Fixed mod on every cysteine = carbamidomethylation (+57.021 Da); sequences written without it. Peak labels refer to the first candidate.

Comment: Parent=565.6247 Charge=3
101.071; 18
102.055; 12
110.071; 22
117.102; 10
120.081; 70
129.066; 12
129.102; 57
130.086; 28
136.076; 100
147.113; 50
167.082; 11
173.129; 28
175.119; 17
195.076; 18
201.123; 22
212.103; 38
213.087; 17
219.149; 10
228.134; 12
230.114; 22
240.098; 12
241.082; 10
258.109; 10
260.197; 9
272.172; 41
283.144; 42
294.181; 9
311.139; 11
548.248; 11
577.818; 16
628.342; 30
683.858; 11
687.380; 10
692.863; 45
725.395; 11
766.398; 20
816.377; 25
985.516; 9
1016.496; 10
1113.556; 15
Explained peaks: y1 = 175.119, y2 = 272.172, y6 = 628.342, y7 = 725.395, y11++ = 577.818, y13++ = 692.863, y14++ = 766.398, b2 = 311.139, y13-H2O++ = 683.858, a2 = 283.144, int GLG = 228.134, imm(E) = 102.055, imm(F) = 120.081, imm(Y) = 136.076
Sequence: YFETSVSRPGLGEPR, 90%
Molecular formula: C75H115N21O24; Precursor mass error: +5.8 ppm; Neutral mass: 1693.852 Da

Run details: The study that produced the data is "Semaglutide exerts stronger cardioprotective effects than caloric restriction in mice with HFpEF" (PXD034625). In terms of species, the sample is from Mus musculus. Proteins from plasma digested with trypsin, peptides fractionated offline (Dionex Ultimate 3000), separated by Easy-nLC 1200 and measured on Orbitrap Exploris 480 or Q Exactive HF; DDA library runs, DIA for samples. Experimental condition: material: blood plasma. Digestion protease: trypsin. Which fragmentation method? HCD.